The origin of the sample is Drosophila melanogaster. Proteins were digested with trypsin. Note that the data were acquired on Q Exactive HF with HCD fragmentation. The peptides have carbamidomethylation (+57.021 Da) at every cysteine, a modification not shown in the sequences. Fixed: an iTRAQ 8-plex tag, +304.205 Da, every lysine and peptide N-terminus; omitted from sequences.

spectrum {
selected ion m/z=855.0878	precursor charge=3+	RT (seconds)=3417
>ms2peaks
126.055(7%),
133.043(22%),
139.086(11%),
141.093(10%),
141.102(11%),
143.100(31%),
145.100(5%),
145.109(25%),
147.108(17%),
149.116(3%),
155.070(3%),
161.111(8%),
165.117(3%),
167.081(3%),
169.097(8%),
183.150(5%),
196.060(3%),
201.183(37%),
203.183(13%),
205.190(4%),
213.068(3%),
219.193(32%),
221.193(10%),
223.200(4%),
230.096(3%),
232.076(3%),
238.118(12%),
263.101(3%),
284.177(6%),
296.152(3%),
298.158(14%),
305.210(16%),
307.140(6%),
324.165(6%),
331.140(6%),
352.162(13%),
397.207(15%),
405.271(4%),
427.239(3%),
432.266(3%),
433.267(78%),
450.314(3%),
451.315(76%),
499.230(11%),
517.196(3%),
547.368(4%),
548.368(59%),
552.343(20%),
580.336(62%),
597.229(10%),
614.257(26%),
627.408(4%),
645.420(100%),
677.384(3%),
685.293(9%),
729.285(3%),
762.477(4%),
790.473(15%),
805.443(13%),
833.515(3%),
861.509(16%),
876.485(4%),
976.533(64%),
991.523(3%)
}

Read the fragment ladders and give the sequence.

The precursor's neutral mass is 2562.242 Da, given m/z 855.0878 and charge 3+.

For the y series, read from the C-terminus and start from water plus a proton (19.018):
y1 451.315: +432.297 = K(+304.21)
y2 548.368: +97.053 = P
y3 645.420: +97.052 = P
y4 805.443: +160.023 = C(+57.02)
y5 876.485: +71.042 = A
From the final y ion to the full peptide (MH+): 1686.76 = an unassigned stretch

Starting from a proton (1.007), the b series reads from the N-terminus:
b1 433.267: +432.260 = Q with the terminal +304.21
b2 580.336: +147.069 = F
b3 677.384: +97.048 = P
b4 790.473: +113.089 = L/I
b5 861.509: +71.036 = A
b6 976.533: +115.024 = D

Across the two ladders, b 976.533 to the complement of y 876.485: 711.24 = an unassigned stretch

The steps fix QFPLAD(711.24 Da)ACPPK, where a mass stands for residues that they leave open. Leu and Ile weigh the same, so both are written L.

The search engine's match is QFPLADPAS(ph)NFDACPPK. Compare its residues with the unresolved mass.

PAS(ph)NFD weighs 711.227, for the gap of 711.24.
Total: 2562.244 Da calculated, 2562.242 Da from the precursor.

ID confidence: 0.99
Assignments:
mz,ion
451.32,y1
548.37,y2
645.42,y3
805.44,y4
876.49,y5
433.27,b1
580.34,b2
677.38,b3
790.47,b4
861.51,b5
976.53,b6
627.41,y3-H2O
405.27,a1
552.34,a2
762.48,a4
833.52,a5
141.10,internal PA-CO
169.10,internal PA
263.10,internal FD
397.21,internal PLAD
133.04,C(cam) immonium
305.21,intact tag